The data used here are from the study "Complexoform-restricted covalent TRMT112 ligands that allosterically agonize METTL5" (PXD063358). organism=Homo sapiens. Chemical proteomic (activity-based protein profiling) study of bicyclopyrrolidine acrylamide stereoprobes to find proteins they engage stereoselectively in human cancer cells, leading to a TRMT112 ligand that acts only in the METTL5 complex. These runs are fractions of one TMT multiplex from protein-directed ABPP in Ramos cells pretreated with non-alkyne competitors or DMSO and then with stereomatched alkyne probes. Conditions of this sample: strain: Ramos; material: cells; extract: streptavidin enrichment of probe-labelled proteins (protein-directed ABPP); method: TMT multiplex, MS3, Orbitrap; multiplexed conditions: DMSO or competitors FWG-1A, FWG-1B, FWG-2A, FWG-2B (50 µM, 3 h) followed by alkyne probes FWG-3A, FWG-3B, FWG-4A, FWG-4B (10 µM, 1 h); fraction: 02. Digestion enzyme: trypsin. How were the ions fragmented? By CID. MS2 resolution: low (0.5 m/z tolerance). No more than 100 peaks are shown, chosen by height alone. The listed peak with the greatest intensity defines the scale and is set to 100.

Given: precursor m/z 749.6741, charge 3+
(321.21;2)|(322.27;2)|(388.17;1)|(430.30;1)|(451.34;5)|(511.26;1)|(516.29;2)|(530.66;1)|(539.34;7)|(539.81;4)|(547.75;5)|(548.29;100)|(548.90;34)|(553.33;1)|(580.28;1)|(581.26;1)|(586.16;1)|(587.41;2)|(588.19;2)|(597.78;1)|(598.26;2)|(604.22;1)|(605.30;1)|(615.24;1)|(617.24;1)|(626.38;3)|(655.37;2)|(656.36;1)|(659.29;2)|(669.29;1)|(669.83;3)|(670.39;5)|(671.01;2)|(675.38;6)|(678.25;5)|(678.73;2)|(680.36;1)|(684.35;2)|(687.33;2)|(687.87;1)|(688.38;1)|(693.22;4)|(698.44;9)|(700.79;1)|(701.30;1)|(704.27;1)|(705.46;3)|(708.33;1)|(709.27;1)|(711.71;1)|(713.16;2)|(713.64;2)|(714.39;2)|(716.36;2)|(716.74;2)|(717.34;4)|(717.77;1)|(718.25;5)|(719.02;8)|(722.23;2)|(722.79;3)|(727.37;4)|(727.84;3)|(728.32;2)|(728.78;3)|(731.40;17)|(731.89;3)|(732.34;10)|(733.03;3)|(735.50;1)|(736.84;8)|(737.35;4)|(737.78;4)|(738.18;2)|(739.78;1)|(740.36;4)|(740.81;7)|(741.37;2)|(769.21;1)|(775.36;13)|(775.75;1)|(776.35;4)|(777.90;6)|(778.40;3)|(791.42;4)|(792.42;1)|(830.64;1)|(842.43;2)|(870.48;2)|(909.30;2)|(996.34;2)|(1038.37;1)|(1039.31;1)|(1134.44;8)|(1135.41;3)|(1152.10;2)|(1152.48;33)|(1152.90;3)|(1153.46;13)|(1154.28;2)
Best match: SESEMETDSGVPQNTGM[Oxidation]K[TMTpro] [99%]
Modifications: oxidation on M17 and a TMTpro tag on K18
Elemental formula: C83[13C]7H148N22[15N]2O38S2
Precursor mass error: +0.1 ppm
Source protein: La-related protein 7 (LARP7, Q4G0J3)
Taxon: Homo sapiens
Measured neutral mass: 2246.000 Da
Residues whose order the peaks leave open: S1-E6, G10-V11, P12-T15, G16-M17
Peaks accounted for: 548.29 -> y7^2; 1152.48 -> b11; 1134.44 -> b11-H2O; 777.90 -> y12^2; 451.34 -> y1; 693.22 -> b6; 727.37 -> y11^2; 1135.41 -> b11-H2O isotope; 669.83 -> y10^2; 626.38 -> y9^2; 909.30 -> b8; 655.37 -> y3